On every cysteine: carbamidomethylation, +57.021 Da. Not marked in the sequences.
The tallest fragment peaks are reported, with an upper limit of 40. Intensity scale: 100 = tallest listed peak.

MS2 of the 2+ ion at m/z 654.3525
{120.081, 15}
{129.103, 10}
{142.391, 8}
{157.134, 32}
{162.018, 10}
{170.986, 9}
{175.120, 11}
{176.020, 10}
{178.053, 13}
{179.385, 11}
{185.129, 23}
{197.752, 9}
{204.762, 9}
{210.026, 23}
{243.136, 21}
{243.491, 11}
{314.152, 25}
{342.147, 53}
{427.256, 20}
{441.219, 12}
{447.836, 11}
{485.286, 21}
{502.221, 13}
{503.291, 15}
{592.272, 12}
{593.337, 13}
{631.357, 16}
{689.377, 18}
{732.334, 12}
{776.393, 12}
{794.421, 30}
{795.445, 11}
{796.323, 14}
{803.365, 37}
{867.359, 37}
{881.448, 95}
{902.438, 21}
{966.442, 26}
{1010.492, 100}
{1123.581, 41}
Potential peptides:
1. ALIESYQNLTR: 99%
Formula: C57H94N16O19
Theoretical neutral mass: 1306.6881 Da
Precursor mass error: +1.8 ppm
Organism: Homo sapiens
Measured neutral mass: 1306.690 Da
Matched peaks:
* 157.134 = a2
* 175.120 = y1
* 185.129 = b2
* 243.136 = internal IE
* 427.256 = b4
* 441.219 = y7^2+
* 485.286 = y4-H2O
* 503.291 = y4
* 631.357 = y5
* 776.393 = y6-H2O
* 794.421 = y6
* 881.448 = y7
* 902.438 = b8-NH3
* 1010.492 = y8
* 1123.581 = y9

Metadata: In terms of species, the sample is from Homo sapiens. Conditions of this sample: strain: Huh7.5; material: hepatoma cells; treatment: transfected with eYFP-ATZ; extract: GFP-Trap pull-down of eYFP-ATZ. Proteins were proteolysed with trypsin. Fragmentation: HCD.